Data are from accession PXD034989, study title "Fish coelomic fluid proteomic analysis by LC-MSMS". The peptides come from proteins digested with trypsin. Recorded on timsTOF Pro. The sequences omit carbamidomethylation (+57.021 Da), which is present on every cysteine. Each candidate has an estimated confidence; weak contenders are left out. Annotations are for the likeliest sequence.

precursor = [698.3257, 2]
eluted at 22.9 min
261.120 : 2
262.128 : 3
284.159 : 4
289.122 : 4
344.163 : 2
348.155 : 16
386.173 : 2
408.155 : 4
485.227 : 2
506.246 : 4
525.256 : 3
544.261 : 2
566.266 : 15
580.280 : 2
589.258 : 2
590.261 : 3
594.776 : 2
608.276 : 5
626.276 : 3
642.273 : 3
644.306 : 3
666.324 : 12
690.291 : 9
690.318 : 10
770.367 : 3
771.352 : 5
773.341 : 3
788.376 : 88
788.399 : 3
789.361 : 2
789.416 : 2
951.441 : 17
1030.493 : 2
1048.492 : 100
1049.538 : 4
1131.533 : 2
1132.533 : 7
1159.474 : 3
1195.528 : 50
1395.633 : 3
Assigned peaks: {"1048.492": "y9", "788.376": "y7", "1195.528": "y10", "951.441": "y8", "348.155": "b3", "666.324": "precursor-CH4SO 2+", "608.276": "b5", "771.352": "y7-NH3", "506.246": "y4", "408.155": "internal M(+15.99)PY", "284.159": "b3-CH4SO", "770.367": "y7-H2O", "590.261": "b5-H2O", "642.273": "internal PGQTEE", "644.306": "internal PYPGQT", "1131.533": "y10-CH4SO", "580.280": "a5", "589.258": "y10-H2O 2+"}
Top hit: SIM(+15.99)PYPGQTEEK - 90%
PTMs: oxidation on M3
Precursor mass error: -1.4 ppm
Explained intensity: 78%
Bonds covered: 5 of 11
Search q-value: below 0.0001
Residues whose order the peaks leave open: S1-I2, P6-Q8, T9-K12